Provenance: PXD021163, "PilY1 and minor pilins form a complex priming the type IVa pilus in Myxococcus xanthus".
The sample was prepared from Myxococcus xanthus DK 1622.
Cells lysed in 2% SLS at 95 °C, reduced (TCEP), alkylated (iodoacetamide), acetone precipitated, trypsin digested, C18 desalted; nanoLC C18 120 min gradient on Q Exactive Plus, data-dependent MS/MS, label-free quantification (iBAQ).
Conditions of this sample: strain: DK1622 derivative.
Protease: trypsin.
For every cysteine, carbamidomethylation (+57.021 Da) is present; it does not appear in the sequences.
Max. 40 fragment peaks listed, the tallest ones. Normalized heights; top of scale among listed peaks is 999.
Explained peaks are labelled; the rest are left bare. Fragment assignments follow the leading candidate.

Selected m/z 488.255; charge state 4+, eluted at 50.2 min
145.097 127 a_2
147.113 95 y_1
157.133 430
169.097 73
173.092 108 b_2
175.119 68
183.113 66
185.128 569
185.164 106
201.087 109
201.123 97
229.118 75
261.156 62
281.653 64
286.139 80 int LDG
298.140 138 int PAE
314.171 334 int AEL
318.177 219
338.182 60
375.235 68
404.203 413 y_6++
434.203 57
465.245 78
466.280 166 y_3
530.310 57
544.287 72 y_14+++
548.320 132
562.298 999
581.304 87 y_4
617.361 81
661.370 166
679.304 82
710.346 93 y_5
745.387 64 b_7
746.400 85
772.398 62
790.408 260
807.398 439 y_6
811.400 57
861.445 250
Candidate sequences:
1) ATFKPAELDGLPEDYRK | 0.99
Modified residues: none
Calculated mass: 1948.9894 Da
Explained intensity: 33%
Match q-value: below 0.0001
From protein: Peptidase, M3 (Thimet oligopeptidase) family (MXAN_7104, Q1CWK6)
Location: 168-184
Neutral mass: 1948.991 Da